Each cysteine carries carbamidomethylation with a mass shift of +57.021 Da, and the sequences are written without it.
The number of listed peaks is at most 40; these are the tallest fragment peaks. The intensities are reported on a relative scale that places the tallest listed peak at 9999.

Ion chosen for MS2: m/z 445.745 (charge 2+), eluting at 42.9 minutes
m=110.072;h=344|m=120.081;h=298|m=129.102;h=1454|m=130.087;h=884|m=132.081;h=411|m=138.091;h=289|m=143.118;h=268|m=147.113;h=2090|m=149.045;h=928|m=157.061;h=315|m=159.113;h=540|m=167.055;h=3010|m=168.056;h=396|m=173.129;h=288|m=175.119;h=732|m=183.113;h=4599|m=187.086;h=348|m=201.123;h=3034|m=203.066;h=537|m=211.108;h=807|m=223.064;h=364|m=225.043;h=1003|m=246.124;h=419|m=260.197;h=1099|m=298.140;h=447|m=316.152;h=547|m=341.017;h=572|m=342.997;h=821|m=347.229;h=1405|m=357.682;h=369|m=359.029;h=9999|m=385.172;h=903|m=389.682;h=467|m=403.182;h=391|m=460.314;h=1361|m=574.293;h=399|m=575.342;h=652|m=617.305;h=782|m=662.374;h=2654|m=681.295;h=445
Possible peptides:
1) EVSDLSLK (very high)
PTMs: none; Matched intensity: 36%; Protein: 14-3-3 protein 8 (TFT8, P93213)
Peak annotations:
147.11: y1
260.20: y2
347.23: y3
460.31: y4
575.34: y5
662.37: y6
316.15: b3
129.10: y1-H2O
130.09: y1-NH3
211.11: b2-H2O
298.14: b3-H2O
201.12: a2
403.18: internal SDLS

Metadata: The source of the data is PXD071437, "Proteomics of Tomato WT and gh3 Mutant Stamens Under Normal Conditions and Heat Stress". Sample origin: Solanum lycopersicum. Conditions of this sample: strain: Micro-Tom; material: stamens from 10 mm floral buds. Peptides were generated by digestion with trypsin. Mass spectrometer used: Q Exactive.